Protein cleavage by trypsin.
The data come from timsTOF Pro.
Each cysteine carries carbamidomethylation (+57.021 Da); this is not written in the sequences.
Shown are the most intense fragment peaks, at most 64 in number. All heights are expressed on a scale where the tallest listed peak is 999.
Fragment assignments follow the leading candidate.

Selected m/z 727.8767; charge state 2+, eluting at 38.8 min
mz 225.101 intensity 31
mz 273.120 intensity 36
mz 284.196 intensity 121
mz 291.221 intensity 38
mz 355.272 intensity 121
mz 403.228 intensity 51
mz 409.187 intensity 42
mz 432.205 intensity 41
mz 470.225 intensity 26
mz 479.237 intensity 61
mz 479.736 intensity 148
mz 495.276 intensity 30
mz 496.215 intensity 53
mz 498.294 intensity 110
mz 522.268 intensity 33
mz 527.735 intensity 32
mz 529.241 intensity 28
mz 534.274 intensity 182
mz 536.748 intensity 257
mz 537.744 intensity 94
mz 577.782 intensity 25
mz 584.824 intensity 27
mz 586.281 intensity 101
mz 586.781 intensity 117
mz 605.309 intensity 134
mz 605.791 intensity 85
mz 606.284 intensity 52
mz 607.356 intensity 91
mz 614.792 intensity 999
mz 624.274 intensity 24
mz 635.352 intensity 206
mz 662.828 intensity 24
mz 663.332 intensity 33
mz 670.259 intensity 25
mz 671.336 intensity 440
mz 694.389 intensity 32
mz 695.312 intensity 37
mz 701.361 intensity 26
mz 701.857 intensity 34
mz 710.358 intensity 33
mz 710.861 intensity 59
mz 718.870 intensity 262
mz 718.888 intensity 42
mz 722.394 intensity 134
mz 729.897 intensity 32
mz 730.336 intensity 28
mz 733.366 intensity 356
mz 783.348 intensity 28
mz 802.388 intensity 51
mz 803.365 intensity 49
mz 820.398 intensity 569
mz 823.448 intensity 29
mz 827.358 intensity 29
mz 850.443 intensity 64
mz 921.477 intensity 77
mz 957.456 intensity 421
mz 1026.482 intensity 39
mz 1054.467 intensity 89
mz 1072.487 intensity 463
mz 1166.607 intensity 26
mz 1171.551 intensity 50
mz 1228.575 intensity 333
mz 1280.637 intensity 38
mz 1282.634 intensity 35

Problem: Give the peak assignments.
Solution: y3 +LDR 403.228, y4 +M 534.274, y5 +A 605.309, y6 +Q 733.366, y7 +S 820.398, y8 +H 957.456, y8(2+) 479.237, y9 +D 1072.487, y9(2+) 536.748, y10 +V 1171.551, y10(2+) 586.281, y11 +G 1228.575, y11(2+) 614.792, y12(2+) +I 671.336, b3 +LIG 284.196, b5 +VD 498.294, b6 +H 635.352, b7 +S 722.394, b8 +Q 850.443, b9 +A 921.477, b12 +MLD 1280.637, y2-NH3 273.120, y7-H2O 802.388, y7-NH3 803.365, y8-H2O(2+) 470.225, y9-H2O 1054.467, y9-H2O(2+) 527.735, y11-H2O(2+) 605.791, y11-NH3(2+) 606.284, y12-NH3(2+) 662.828, a6 607.356, a7 694.389, precursor-H2O(2+) 718.870, internal HS 225.101, internal GVDH 409.187, y10(2+) isotope 586.781, y12-NH3(2+) isotope 663.332

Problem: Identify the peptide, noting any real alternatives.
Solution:
1) LIGVDHSQAMLDR, probability 99%

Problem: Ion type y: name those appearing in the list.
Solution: y3, y4, y5, y6, y7, y8, y9, y10, y11 and y12.